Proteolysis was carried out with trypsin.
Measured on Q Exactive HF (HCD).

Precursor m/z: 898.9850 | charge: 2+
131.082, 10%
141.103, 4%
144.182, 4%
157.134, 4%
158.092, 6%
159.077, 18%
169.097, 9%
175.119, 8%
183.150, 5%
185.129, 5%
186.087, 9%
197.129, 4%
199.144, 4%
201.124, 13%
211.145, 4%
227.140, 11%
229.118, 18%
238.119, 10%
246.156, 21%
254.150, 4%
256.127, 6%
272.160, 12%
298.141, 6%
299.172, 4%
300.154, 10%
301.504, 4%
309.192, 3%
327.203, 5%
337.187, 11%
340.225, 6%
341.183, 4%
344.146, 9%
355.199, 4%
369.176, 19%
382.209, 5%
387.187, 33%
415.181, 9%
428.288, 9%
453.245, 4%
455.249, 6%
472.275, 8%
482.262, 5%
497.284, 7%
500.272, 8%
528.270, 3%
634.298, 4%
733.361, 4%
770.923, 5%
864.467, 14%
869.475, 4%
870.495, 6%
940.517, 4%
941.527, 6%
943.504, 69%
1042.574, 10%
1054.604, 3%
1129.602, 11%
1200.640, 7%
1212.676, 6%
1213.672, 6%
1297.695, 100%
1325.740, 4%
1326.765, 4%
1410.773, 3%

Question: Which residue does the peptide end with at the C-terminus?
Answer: Arginine, i.e. R.

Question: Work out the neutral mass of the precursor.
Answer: That works out to 1795.955 Da: (m/z − 1.00728) × 2.

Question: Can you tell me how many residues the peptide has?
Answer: Number of residues: 17.

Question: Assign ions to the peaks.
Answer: 1297.695 [y12]; 943.504 [y8]; 387.187 [b4]; 246.156 [y2]; 369.176 [b4-H2O]; 229.118 [int. LD]; 159.077 [b2]; 201.124 [int. LD-CO]; 272.160 [b3]; 1129.602 [y10]; 238.119 [int. PAS-H2O]; 131.082 [a2]; 1042.574 [y9]; 300.154 [int. ALD]; 169.097 [int. PA]; 472.275 [a5]; 175.119 [y1]; 500.272 [b5]; 1200.640 [y11]; 256.127 [int. PAS]; 158.092 [y1-NH3]; 185.129 [int. AL]; 482.262 [b5-H2O]; 183.150 [int. LP-CO]; 157.134 [int. AL-CO]; 733.361 [y6]; 634.298 [y5]; 211.145 [int. LP]; 254.150 [b3-H2O]; 355.199 [int. PASV]; 197.129 [int. VP]; 141.103 [int. PA-CO]; 1410.773 [y13]

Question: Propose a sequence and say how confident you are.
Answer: SALDLPASVPIVLC(cam)DAR (near certain)

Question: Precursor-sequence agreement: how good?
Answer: A theoretical m/z of 898.9824 puts the error at +2.9 ppm.